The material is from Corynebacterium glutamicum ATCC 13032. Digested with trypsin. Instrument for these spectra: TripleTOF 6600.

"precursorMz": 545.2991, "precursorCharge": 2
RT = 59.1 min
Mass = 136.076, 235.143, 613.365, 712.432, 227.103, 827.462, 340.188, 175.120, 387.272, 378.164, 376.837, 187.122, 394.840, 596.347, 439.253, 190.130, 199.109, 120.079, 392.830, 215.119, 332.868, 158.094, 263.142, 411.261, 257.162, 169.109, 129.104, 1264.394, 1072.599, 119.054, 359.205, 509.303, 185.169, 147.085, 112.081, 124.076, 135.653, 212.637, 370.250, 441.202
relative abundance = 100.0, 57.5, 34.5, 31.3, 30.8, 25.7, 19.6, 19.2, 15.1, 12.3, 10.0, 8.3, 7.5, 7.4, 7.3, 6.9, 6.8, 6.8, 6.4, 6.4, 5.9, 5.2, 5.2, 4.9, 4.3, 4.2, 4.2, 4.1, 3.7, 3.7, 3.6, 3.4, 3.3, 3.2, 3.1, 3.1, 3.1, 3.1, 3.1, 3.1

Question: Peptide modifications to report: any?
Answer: Negative.

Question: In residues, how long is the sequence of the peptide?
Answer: It has 9 residues.

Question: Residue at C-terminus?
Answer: R, arginine.

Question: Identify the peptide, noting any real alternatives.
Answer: YVDVPELVR [0.99]

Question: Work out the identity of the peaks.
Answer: 136.076: immonium Y; 158.094: y1-NH3; 175.120: y1; 199.109: internal PE-CO; 227.103: internal PE; 235.143: a2; 257.162: y2-NH3; 263.142: b2; 340.188: internal PEL; 370.250: y3-NH3; 378.164: b3; 387.272: y3; 439.253: internal VPEL; 596.347: y5-NH3; 613.365: y5; 712.432: y6; 827.462: y7